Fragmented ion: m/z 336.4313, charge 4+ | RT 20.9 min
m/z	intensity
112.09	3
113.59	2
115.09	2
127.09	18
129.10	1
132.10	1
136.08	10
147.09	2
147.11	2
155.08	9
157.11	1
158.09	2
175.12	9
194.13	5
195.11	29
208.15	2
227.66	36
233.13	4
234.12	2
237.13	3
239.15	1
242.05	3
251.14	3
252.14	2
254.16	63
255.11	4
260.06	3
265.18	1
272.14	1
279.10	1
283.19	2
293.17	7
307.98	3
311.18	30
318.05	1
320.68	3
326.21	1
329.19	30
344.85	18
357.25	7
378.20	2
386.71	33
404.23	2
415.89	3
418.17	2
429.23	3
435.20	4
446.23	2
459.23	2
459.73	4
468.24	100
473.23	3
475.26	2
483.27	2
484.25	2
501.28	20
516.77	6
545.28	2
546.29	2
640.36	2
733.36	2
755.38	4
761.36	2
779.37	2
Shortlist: {"RPGPYDRPGTAR": 0.99}
PTMs: none; Elemental formula: C57H91N21O17; Backbone bonds with an ion: 8 of 11; Source protein: Heterogeneous nuclear ribonucleoprotein F (HNRNPF, P52597); Taxon: Homo sapiens
Peaks accounted for: 112.09 immonium R-NH3 | 127.09 PG-CO internal | 136.08 immonium Y | 147.09 b3-H2O 2+ | 155.08 PG internal | 157.11 y1-H2O | 158.09 y1-NH3 | 175.12 y1 | 237.13 b2-NH3 | 251.14 y5 2+ | 252.14 PGP internal | 254.16 b2 | 272.14 DR internal | 279.10 YD internal | 283.19 a3 | 293.17 b3-H2O | 311.18 b3 | 320.68 y6-NH3 2+ | 329.19 y6 2+ | 344.85 y9 3+ | 378.20 y7-NH3 2+ | 386.71 y7 2+ | 404.23 y4 | 435.20 YDR internal | 459.23 y8-H2O 2+ | 459.73 y8-NH3 2+ | 468.24 y8 2+ | 483.27 y5-H2O | 484.25 y5-NH3 | 501.28 y5 | 516.77 y9 2+ | 545.28 y10 2+ | 640.36 y6-NH3 | 755.38 y7-NH3

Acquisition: Organism of origin: Homo sapiens. Fragmentation was carried out by HCD.